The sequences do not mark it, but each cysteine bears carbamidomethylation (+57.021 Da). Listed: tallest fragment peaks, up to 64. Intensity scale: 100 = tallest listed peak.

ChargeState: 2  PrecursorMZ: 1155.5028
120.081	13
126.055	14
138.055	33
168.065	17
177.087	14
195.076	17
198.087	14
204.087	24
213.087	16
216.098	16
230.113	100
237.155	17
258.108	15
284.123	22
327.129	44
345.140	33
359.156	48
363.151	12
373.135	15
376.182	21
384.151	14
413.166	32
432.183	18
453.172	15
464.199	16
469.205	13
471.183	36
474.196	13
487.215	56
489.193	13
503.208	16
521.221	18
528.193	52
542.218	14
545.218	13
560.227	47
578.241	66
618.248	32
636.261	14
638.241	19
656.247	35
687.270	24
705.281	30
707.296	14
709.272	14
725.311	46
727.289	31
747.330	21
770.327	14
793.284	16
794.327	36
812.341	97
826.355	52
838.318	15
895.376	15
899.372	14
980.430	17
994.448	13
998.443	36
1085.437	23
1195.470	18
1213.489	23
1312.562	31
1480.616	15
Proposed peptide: TQEQPGEEDQAVSVSFGGTEGSA
ID confidence: very high, 99%
Chemical formula: C94H144N26O42; Mass error: -0.9 ppm; Cleavages seen: 14 of 22; From protein: Defensin, alpha, 42 (Defa42, D3YX03); Protein's organism: Mus musculus; Precursor neutral mass: 2308.991 Da; Residues whose order the peaks leave open: T1-Q2, P5-E7, D9-A11, S13-V14, E20-G21, S22-A23
Fragment matches:
230.113 b2
812.341 y9
578.241 y7
487.215 b4
528.193 internal-PGEED
359.156 b3
560.227 y7-H2O
725.311 y8
794.327 y9-H2O
998.443 y11
656.247 internal-PGEEDQ
345.140 y4-H2O
413.166 internal-PGEE
1312.562 b12
1213.489 b11
284.123 internal-PGE
521.221 y6
980.430 y11-H2O
464.199 y5
503.208 y6-H2O
213.087 b2-NH3
216.098 y3-H2O
258.108 internal-QE
373.135 internal-EDQ
770.327 b7
707.296 y8-H2O
177.087 y2
899.372 b8
120.081 imm(F)
469.205 b4-H2O
363.151 y4

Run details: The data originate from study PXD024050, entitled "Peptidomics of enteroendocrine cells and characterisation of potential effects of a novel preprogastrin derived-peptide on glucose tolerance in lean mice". The sample was taken from Mus musculus. No enzymatic digestion preceded the measurement of these peptides. Acquisition instrument: Q Exactive.